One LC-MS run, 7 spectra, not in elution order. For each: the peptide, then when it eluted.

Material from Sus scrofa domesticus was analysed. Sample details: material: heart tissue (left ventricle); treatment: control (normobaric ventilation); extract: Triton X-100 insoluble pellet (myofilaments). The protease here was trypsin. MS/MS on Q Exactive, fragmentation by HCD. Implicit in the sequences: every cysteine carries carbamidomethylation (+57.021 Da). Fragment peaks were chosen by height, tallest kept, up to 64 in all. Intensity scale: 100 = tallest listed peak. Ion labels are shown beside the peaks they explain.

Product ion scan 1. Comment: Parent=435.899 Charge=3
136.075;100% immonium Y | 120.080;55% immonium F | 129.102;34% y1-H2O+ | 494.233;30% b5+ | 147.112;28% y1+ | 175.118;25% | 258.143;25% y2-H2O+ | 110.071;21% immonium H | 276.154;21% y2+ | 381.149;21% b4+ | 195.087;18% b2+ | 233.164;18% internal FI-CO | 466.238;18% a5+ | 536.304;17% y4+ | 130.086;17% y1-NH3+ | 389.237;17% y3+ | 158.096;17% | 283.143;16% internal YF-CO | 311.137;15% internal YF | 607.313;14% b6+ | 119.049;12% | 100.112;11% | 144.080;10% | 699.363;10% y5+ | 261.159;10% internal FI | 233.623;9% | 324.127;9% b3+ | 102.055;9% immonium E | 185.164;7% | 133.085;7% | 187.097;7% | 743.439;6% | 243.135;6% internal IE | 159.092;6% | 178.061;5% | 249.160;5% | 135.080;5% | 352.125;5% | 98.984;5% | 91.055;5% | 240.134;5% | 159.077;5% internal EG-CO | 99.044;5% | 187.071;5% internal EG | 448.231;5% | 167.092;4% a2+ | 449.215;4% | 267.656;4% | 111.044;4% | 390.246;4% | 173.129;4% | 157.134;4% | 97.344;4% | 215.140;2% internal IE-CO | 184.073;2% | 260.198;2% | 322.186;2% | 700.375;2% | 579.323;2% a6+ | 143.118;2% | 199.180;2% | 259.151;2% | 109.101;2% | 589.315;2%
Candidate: GHEGILYFIEK (0.99)
tR = 78.5 min

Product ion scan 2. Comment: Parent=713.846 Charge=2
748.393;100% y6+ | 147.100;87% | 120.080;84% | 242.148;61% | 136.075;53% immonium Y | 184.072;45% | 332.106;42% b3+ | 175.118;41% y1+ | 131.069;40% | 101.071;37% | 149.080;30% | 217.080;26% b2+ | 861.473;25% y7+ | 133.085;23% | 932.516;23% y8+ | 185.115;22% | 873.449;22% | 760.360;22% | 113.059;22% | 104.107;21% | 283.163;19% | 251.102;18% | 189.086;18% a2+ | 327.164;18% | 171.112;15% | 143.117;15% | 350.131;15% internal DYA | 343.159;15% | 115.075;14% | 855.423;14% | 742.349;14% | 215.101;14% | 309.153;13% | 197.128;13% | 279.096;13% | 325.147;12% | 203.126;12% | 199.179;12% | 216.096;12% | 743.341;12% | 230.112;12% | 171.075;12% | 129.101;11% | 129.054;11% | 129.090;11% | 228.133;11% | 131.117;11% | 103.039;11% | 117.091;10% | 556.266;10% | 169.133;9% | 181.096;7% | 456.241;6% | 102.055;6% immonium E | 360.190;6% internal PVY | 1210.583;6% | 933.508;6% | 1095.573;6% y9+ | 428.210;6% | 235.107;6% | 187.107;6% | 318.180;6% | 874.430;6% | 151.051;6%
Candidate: SEDYALPVYVDR (0.99)
tR = 64.7 min

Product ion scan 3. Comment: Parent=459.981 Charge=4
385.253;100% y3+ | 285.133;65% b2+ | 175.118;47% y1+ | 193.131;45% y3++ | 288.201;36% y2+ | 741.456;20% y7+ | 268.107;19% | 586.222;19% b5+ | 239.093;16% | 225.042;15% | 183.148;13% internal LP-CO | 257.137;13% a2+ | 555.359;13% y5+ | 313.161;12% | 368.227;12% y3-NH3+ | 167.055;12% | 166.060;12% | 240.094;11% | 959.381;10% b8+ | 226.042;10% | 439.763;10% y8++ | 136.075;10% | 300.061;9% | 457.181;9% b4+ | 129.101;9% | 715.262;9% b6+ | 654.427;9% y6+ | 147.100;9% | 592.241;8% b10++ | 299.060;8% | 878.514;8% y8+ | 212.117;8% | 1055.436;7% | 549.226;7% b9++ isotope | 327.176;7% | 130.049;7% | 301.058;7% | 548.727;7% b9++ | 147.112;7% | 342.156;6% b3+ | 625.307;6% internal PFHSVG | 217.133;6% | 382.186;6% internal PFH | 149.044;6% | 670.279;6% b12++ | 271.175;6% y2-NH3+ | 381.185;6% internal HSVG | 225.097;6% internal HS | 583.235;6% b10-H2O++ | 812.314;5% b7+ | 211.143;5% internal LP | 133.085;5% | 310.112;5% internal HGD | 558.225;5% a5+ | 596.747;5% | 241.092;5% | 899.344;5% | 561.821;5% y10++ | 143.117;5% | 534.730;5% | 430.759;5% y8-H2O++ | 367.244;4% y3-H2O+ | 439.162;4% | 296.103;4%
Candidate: FHGDEEPFHSVGLPIR (0.99)
tR = 79.2 min

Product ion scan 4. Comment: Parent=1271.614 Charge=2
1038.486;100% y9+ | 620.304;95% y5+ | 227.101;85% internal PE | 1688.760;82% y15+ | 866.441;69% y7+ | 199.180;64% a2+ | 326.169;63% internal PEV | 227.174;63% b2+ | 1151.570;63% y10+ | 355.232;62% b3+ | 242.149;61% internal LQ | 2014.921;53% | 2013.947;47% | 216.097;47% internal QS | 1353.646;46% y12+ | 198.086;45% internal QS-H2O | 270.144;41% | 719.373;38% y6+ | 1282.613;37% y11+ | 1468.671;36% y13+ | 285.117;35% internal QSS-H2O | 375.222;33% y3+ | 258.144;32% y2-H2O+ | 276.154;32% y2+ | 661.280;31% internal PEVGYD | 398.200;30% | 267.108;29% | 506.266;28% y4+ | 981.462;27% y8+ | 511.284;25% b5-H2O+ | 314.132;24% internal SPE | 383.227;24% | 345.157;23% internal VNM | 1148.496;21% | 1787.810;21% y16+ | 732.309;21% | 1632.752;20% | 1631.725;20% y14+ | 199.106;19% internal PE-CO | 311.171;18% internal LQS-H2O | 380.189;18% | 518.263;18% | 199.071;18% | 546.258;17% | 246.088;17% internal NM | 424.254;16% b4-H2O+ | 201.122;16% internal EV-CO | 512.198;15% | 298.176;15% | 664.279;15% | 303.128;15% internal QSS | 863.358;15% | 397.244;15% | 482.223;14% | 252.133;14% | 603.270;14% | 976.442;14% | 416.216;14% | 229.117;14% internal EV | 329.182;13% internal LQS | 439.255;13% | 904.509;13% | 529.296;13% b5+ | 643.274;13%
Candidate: ILQSSPEVGYDAMLGDFVNMVEK (0.99)
tR = 78.8 min

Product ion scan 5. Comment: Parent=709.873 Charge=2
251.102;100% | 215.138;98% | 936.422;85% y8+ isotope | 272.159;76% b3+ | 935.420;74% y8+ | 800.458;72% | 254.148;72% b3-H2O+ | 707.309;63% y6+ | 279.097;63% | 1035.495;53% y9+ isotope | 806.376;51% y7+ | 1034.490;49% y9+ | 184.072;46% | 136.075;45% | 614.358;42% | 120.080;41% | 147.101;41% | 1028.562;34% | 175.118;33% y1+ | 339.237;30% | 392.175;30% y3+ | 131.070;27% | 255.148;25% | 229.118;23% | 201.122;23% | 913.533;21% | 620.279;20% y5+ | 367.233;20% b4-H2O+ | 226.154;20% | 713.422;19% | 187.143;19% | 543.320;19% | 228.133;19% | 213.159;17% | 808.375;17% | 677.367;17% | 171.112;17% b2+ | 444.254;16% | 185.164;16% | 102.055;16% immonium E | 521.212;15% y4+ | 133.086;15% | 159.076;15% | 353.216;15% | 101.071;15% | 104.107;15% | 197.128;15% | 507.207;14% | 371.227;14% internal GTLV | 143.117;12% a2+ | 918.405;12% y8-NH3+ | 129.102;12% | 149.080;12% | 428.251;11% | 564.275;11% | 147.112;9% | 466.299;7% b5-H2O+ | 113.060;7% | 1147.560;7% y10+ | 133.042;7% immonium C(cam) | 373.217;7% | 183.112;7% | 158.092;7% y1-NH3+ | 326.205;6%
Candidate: LGTLVEVSVECGR (0.90)
tR = 67.1 min

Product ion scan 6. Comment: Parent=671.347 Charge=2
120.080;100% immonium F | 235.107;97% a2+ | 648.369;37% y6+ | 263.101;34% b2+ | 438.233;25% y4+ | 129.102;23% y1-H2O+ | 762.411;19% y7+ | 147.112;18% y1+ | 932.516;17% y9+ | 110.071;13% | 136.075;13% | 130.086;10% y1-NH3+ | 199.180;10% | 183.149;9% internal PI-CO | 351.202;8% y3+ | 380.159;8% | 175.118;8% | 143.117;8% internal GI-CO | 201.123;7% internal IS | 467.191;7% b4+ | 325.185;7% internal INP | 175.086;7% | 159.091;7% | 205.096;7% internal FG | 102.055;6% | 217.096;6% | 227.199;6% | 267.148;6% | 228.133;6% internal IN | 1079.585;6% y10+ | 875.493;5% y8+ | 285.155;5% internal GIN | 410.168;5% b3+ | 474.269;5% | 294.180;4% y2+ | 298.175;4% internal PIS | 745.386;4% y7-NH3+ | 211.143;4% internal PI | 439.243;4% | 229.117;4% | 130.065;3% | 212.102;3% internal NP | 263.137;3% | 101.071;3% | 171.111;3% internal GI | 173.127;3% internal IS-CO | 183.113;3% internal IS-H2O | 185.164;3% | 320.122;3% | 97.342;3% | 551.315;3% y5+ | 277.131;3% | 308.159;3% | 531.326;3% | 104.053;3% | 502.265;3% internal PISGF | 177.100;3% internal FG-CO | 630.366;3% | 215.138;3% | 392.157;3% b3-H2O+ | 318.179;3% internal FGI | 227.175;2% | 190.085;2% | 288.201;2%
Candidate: DFFGINPISGFK (0.99)
tR = 76.3 min

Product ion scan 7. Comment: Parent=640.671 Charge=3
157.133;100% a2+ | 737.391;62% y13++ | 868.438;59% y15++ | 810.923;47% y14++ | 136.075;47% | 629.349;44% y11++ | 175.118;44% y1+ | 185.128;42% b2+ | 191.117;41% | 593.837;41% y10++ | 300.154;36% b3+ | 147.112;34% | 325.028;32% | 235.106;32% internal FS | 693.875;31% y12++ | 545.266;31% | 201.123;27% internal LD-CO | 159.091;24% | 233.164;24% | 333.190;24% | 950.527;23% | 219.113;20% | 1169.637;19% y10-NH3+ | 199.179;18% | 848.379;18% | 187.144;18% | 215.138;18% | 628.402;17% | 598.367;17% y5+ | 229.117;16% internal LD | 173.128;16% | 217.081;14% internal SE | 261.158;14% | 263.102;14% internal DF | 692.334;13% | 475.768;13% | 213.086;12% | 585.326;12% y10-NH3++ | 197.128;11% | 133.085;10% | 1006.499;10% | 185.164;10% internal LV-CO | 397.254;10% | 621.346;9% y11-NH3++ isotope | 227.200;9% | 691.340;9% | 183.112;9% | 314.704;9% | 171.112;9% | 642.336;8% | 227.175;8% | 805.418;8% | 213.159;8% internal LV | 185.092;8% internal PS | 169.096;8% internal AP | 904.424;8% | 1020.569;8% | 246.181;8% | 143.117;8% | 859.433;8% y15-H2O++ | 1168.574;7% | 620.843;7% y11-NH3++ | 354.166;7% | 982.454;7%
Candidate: ALDFSEAPSFTRPLVNR (0.99)
tR = 76.0 min